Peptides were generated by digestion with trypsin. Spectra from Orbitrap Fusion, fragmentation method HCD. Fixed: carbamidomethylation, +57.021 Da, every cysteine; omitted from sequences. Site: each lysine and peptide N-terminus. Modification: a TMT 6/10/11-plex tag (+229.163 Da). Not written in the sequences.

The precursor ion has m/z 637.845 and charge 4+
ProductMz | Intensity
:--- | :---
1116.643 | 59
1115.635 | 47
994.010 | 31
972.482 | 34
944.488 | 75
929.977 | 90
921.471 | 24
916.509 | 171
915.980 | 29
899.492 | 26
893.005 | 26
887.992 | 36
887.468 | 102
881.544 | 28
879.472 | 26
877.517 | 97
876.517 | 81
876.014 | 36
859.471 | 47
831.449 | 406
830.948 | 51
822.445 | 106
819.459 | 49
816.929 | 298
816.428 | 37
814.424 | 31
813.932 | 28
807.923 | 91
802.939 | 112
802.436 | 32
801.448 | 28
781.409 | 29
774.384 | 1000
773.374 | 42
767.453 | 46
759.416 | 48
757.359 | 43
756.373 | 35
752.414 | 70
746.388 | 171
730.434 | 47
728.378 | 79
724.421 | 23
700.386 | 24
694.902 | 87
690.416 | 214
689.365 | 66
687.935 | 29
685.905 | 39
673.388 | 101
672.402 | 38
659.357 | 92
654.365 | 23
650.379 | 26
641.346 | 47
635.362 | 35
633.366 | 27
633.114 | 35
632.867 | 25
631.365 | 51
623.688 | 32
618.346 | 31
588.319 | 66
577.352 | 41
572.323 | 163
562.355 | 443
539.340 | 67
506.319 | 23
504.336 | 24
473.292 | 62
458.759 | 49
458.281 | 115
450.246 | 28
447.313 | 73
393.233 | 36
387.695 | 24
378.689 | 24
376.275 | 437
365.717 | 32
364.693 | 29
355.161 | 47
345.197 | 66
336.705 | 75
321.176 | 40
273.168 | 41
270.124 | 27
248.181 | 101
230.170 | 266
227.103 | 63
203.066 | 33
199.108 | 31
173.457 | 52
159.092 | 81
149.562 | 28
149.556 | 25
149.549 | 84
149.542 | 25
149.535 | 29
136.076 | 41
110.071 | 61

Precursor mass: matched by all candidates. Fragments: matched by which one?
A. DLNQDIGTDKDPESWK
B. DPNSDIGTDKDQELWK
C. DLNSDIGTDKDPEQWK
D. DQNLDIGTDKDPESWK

Answer C: DLNSDIGTDKDPEQWK.

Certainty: very high
Interpreted peaks: b_5 (774.384), y_2 (562.355), y_1 (376.275), y_10^2 (831.449), b_11^2 (816.929), intact tag (230.170), y_3 (690.416), a_5 (746.388), y_5 (916.509), b_3 (572.323), b_2 (458.281), y_9^2 (802.939), y_10-18^2 (822.445), b_6 (887.468), y_3-17 (673.388), b_4 (659.357), b_11-18^2 (807.923), b_13^2 (929.977), y_7^2 (694.902), Imm-W (159.092), b_7 (944.488), y_8^2 (752.414), int. TDKD (689.365), b_1 (345.197), int. DKD (588.319), int. PE (227.103), int. DK (473.292), a_4 (631.365), y_5^2 (458.759), y_4 (819.459), b_10^2 (759.416), b_4-18 (641.346), a_6 (859.471), int. PEQ (355.161), b_5-17 (757.359), y_2-17^2 (273.168), y_3-18 (672.402), y_11^2 (887.992), b_5-18 (756.373), int. SD (203.066), y_4-17 (802.436), int. PE-28 (199.108), b_14^2 (994.010), y_4-18 (801.448), y_5-17^2 (450.246), y_11-17^2 (879.472), y_5-17 (899.492), b_13-17^2 (921.471)